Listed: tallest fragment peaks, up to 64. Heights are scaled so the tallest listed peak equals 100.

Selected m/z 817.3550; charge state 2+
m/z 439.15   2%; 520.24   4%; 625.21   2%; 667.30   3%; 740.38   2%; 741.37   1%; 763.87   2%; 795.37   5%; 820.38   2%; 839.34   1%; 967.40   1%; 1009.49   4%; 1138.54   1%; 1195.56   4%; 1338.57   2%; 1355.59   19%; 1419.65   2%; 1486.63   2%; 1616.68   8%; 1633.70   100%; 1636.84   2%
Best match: FMC[Carbamidomethyl]GEK[hydroxyisobutyryl]QFSEER (good)
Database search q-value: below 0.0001
From protein: Flap endonuclease 1 (Fen1, P39749)
Taxon: Mus musculus
Identified fragments: b3 (439.15) | y4 (520.24) | b5 (625.21) | y5 (667.30) | y6 (795.37) | b6 (839.34) | b7 (967.40) | y7 (1009.49) | y8 (1138.54) | y9 (1195.56) | y10-NH3 (1338.57) | y10 (1355.59) | y11 (1486.63) | p (1633.70)

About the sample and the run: organism=Mus musculus. Conditions of this sample: material: kidney. Cleavage enzyme: trypsin. Spectra from timsTOF Pro. Multiply charged fragments may be listed at their singly charged m/z, since the data were charge-deconvoluted.